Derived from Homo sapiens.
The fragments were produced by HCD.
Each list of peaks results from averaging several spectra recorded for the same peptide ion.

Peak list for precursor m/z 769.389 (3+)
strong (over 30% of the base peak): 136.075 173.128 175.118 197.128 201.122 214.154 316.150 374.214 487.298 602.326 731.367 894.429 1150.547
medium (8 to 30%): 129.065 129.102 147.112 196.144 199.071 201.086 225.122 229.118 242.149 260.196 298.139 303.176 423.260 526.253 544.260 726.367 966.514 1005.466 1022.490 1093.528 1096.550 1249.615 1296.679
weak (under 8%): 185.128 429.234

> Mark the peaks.
175.118: y1, 303.176: y2, 374.214: y3, 487.298: y4, 602.326: y5, 731.367: y6, 894.429: y7, 1022.490: y8, 1093.528: y9, 1150.547: y10, 1249.615: y11, 201.122: b2, 316.150: b3, 429.234: b4, 544.260: b5, 1005.466: y8-NH3, 298.139: b3-H2O, 526.253: b5-H2O, 726.367: b7-H2O, 173.128: a2, 129.065: internal GA, 185.128: internal IA, 201.086: internal AE, 229.118: internal LD, 136.075: Imm-Y

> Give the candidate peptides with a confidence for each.
SLDLDSIIAEVGAQYEDIAQR, probability 0.99

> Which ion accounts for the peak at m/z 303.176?
Ion: y2. m/z: 303.176. Corresponds to the last 2 residues (QR), charge 1+.

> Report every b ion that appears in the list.
b2, b3, b4 and b5.

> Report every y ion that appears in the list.
y1, y2, y3, y4, y5, y6, y7, y8, y9, y10 and y11.